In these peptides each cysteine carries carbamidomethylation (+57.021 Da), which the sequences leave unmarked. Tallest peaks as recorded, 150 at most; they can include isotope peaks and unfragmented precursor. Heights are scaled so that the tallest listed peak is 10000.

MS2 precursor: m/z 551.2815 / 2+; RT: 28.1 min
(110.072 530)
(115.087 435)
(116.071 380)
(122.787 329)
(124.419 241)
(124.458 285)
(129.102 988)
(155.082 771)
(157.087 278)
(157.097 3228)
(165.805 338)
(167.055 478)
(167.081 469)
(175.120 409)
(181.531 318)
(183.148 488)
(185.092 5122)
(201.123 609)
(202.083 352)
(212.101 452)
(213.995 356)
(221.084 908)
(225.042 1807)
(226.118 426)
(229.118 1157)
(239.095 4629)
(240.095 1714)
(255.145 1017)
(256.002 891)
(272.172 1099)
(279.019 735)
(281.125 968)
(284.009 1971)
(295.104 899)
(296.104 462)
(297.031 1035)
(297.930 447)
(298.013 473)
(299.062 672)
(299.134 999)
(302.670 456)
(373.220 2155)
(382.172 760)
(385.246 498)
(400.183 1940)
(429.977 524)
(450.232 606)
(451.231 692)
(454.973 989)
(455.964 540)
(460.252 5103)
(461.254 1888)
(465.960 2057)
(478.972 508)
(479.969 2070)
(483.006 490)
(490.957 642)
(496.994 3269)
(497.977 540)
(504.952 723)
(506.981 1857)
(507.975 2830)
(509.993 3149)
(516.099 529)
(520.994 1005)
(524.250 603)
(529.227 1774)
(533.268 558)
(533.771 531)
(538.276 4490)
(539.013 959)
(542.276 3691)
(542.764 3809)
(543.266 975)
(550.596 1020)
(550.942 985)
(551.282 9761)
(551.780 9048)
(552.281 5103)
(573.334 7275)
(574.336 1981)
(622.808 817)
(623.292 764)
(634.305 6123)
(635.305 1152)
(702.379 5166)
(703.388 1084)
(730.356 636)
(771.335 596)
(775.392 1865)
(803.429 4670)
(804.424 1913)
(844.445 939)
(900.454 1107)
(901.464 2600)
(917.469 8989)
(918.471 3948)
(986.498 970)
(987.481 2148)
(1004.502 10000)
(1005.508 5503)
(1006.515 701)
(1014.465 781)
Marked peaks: 157.097 a2; 167.081 b2-H2O; 175.120 y1; 185.092 b2; 201.123 internal-IS; 202.083 internal-SN; 255.145 y2-NH3; 272.172 y2; 281.125 b3-H2O; 299.134 b3; 373.220 y3; 382.172 b4-H2O; 400.183 b4; 450.232 y8-H2O++; 460.252 y4; 461.254 y4 isotope; 529.227 b5; 542.276 precursor-H2O++; 542.764 precursor-NH3++; 543.266 precursor-NH3++ isotope; 551.282 precursor++; 551.780 precursor++ isotope; 552.281 precursor++ 2nd isotope; 573.334 y5; 574.336 y5 isotope; 702.379 y6; 703.388 y6 isotope; 803.429 y7; 917.469 y8; 918.471 y8 isotope; 986.498 y9-H2O; 987.481 y9-NH3; 1004.502 y9; 1005.508 y9 isotope; 1006.515 y9 2nd isotope
Likeliest peptide: PSNTEISTPR, 99%
Calculated monoisotopic mass: 1100.5462 Da
Mass error: +2.0 ppm
Intensity explained: 60%
From protein: Rab GTPase-activating protein 1-like (RABGAP1L, Q5R372)
Order taken from the database: none

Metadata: Sample: Homo sapiens. MS2 fragmentation method: HCD.